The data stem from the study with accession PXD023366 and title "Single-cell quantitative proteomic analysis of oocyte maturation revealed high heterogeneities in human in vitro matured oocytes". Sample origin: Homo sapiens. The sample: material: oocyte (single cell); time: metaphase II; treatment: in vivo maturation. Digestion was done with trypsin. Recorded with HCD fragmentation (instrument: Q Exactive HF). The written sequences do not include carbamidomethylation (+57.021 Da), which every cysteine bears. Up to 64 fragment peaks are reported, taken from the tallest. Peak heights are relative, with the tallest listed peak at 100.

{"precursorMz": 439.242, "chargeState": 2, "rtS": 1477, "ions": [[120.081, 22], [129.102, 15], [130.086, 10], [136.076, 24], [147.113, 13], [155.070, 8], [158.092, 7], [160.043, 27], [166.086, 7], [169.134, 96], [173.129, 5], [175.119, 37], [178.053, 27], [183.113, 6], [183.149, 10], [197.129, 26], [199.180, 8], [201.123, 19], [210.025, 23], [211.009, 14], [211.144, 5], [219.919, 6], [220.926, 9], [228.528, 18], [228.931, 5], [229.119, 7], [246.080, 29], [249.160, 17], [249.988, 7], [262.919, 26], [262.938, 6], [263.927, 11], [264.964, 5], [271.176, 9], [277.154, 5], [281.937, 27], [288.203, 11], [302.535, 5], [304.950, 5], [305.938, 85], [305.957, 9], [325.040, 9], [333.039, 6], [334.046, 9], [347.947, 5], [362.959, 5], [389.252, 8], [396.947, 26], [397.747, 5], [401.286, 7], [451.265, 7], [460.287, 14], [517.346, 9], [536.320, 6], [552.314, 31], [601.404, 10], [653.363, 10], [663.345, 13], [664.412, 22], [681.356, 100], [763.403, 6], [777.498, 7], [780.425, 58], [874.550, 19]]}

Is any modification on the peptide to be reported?
None to report.

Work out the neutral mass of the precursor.
The neutral mass is 876.469 Da, from (m/z − 1.00728) × 2.

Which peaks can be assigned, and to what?
y1 +R (175.119) | y2 +I (288.203) | y3 +Y (451.265) | y4 +T (552.314) | y5 +E (681.356) | y6 +V (780.425) | b2 +PV (197.129) | y1-NH3 (158.092) | y2-NH3 (271.176) | y5-H2O (663.345) | y6-NH3 (763.403) | a2 (169.134) | imm(Y) (136.076)

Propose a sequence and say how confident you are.
PVETYIR [99%]

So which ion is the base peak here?
m/z 681.356, ion y5, the last 5 residues (ETYIR), charge 1+.